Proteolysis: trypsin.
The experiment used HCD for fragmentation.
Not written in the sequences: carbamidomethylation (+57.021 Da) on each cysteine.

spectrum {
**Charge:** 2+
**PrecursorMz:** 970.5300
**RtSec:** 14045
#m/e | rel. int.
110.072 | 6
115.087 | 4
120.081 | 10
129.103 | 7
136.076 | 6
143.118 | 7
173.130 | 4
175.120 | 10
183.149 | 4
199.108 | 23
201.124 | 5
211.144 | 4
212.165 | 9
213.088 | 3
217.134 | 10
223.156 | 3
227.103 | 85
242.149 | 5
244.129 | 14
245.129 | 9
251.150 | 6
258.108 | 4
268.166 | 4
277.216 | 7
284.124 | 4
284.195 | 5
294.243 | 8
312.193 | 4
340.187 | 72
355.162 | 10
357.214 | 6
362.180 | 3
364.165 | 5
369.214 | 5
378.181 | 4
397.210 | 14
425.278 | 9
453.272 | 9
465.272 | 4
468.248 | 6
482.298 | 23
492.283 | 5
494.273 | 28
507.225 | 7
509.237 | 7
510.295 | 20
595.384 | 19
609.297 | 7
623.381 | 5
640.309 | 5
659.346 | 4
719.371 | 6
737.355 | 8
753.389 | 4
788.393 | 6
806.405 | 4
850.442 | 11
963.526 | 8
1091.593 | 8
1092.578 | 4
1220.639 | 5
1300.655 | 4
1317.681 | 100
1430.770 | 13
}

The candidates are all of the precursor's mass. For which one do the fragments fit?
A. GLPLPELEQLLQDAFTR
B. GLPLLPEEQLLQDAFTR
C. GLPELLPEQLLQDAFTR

(C)
Matching the b and y ions to the spectrum gives 9 for A, 9 for B and 15 for C.

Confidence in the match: high
Assignments:
F immonium 120.081
a2 143.118
y1 175.120
b3 268.166
internal LPE 340.187
internal PEQ 355.162
a4 369.214
b4 397.210
internal LPEL 453.272
internal LPEQ 468.248
a5 482.298
b5-H2O 492.283
y4 494.273
b5 510.295
a6 595.384
y5 609.297
b6 623.381
y11^2 659.346
y6 737.355
y7 850.442
y8 963.526
y9 1091.593
y10 1220.639
y11-NH3 1300.655
y11 1317.681
y12 1430.770